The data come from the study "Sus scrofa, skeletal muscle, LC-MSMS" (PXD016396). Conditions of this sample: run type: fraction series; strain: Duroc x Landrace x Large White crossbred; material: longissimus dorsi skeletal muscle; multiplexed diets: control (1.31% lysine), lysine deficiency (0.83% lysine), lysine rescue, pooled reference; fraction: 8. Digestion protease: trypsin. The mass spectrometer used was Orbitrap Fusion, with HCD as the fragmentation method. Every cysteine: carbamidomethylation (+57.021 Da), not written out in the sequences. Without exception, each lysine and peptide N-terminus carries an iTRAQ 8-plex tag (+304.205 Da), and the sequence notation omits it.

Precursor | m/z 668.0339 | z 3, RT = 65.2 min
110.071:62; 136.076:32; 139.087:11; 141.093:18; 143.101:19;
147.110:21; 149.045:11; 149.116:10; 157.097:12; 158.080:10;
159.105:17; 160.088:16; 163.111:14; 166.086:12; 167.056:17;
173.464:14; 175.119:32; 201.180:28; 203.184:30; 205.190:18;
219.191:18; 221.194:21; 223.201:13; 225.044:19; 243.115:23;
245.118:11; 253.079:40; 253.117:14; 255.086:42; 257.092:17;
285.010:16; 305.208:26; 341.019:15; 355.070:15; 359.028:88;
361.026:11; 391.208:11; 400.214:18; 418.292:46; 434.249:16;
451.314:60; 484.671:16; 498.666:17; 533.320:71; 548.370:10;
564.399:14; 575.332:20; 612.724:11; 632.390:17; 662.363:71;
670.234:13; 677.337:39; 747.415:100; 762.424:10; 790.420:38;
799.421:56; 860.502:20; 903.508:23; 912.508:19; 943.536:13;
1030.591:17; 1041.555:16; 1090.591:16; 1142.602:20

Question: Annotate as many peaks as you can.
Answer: [(175.119, "y1 +R"), (575.332, "y4 +WIT"), (662.363, "y5 +S"), (799.421, "y6 +H"), (400.214, "y6^2"), (912.508, "y7 +L"), (1041.555, "y8 +E"), (1142.602, "y9 +T"), (418.292, "b1 +L"), (533.320, "b2 +D"), (632.390, "b3 +V"), (747.415, "b4 +D"), (860.502, "b5 +I"), (1090.591, "b7 +TE"), (391.208, "y6-18^2"), (677.337, "y11-17^2"), (943.536, "b6-18"), (110.071, "immonium H")]

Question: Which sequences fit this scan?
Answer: LDVDITELHSWITR (very high)